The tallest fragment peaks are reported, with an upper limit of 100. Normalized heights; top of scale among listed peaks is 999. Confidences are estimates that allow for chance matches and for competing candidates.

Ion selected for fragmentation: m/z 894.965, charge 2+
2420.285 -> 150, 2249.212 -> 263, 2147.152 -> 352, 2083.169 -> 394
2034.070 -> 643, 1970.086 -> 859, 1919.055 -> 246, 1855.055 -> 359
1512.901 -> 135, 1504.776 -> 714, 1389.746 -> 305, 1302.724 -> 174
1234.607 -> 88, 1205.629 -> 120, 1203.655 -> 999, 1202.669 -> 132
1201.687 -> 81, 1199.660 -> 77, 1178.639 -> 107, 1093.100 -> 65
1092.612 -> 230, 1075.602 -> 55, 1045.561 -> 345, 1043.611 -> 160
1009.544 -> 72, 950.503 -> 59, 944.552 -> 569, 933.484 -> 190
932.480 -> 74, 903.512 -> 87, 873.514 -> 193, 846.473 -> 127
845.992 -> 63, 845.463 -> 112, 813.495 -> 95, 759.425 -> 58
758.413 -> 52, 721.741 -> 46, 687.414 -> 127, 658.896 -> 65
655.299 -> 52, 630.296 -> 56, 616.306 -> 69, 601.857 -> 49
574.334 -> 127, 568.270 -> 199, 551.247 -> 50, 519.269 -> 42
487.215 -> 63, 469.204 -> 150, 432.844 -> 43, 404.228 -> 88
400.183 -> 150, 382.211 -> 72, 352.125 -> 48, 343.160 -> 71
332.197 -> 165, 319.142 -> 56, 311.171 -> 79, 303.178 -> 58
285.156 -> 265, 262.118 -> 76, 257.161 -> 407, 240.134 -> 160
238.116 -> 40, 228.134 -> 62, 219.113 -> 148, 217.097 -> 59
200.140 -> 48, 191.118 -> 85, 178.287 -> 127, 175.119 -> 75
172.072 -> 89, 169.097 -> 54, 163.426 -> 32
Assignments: 175.119 [y1+] | 303.178 [y3+] | 404.228 [y4+] | 574.334 [y6+] | 687.414 [y7+] | 873.514 [y9+] | 944.552 [y10+] | 1043.611 [y11+] | 1203.655 [y12+] | 1302.724 [y13+] | 1389.746 [y14+] | 1504.776 [y15+] | 172.072 [b1+] | 285.156 [b2+] | 400.183 [b3+] | 487.215 [b4+] | 469.204 [b4-H2O+] | 568.270 [b5-H2O+] | 257.161 [a2+]
Call: [Carbamidomethyl]-NIDSVC[Carbamidomethyl]VASVIGITGAR (0.85)
Share of listed intensity explained: 39% | Protein match: Scm polycomb group protein like 2 (Scml2, B1AVB3) | Residues the ladder does not order: S9-V10, G12-I13, G15-A16

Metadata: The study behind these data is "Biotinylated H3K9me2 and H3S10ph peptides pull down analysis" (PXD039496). Sample origin: Mus musculus. The sample: strain: EGFP-SSC cell line; material: spermatogonial stem cell lysate; treatment: H3S10ph peptide bait; time: 48 h differentiation co-culture; extract: biotin-streptavidin peptide pull-down, on-bead digest. The enzyme used for digestion was trypsin. Acquired on Orbitrap Fusion Lumos. These are deconvoluted peaks, so an ion of higher charge, the precursor included, can appear at its 1+ m/z.